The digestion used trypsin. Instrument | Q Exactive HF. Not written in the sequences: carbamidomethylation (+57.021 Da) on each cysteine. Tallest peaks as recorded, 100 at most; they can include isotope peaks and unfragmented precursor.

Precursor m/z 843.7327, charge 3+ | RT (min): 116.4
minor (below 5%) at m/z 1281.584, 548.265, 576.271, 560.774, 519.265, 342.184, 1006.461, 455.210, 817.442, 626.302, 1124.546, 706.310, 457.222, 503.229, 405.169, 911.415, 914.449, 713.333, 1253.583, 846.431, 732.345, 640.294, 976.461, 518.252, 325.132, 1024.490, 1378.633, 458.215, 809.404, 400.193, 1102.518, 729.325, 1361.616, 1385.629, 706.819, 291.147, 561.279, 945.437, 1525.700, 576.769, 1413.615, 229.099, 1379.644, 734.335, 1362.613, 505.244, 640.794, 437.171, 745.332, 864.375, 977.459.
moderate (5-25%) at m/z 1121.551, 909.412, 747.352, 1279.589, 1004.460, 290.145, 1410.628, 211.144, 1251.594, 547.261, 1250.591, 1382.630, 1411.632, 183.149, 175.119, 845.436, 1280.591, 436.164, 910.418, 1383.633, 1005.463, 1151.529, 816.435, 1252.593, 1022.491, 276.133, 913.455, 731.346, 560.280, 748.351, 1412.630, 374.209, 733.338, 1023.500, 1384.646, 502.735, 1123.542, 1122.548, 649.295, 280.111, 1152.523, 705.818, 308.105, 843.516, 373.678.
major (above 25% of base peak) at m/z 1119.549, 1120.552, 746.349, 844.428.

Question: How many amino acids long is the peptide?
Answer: Length: 20 residues.

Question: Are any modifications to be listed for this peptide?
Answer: No modifications to list.

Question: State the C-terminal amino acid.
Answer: It is arginine (R).

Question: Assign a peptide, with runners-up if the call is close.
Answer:
#1 DRQFPSICFQMPLYPMIDDR, probability 99%

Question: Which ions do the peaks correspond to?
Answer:
y1: 175.119
internal-PL-CO: 183.149
internal-PL: 211.144
internal-MP: 229.099
internal-QF: 276.133
internal-CF-CO: 280.111
y2: 290.145
y2 iso1: 291.147
internal-CF: 308.105
internal-MPL: 342.184
y6^2: 373.678
internal-PLY: 374.209
b3: 400.193
y3: 405.169
internal-CFQ: 436.164
internal-CFQ iso1: 437.171
y7^2: 455.210
b8^2: 502.735
internal-MPLY: 505.244
y4: 518.252
a4: 519.265
b4: 547.261
b4 iso1: 548.265
y9^2: 560.280
b9^2: 576.271
b9^2 iso1: 576.769
b5-H2O: 626.302
b10^2: 640.294
b10^2 iso1: 640.794
y5: 649.295
b11^2: 705.818
b6-H2O: 713.333
y6-NH3: 729.325
b6: 731.346
b6 iso1: 732.345
internal-PSICFQ: 733.338
internal-PSICFQ iso1: 734.335
b12-H2O^2: 745.332
y6: 746.349
y6 iso1: 747.352
y6 iso2: 748.351
y7: 909.412
y7 iso1: 910.418
y7 iso2: 911.415
a8: 976.461
a8 iso1: 977.459
b8: 1004.460
b8 iso1: 1005.463
b8 iso2: 1006.461
y8: 1022.491
y8 iso1: 1023.500
y9-NH3: 1102.518
y9: 1119.549
y9 iso1: 1120.552
y9 iso2: 1121.551
y9 iso3: 1122.548
a9: 1123.542
a9 iso1: 1124.546
b9: 1151.529
b9 iso1: 1152.523
y10: 1250.591
a10: 1251.594
a10 iso1: 1252.593
b10: 1279.589
b10 iso1: 1280.591
b10 iso2: 1281.584
y11-NH3: 1361.616
y11-NH3 iso1: 1362.613
y11: 1378.633
y11 iso1: 1379.644
a11: 1382.630
a11 iso1: 1383.633
a11 iso2: 1384.646
b11: 1410.628
b11 iso1: 1411.632
b11 iso2: 1412.630
y12: 1525.700

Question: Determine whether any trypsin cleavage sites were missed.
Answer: 1: after R2.

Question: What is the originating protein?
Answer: Carboxylesterase (BATR1942_06670, A0ABN3ZDQ0), residues 171 to 190.

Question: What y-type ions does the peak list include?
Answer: y1, y2, y3, y4, y5, y6, y7, y8, y9, y10, y11 and y12.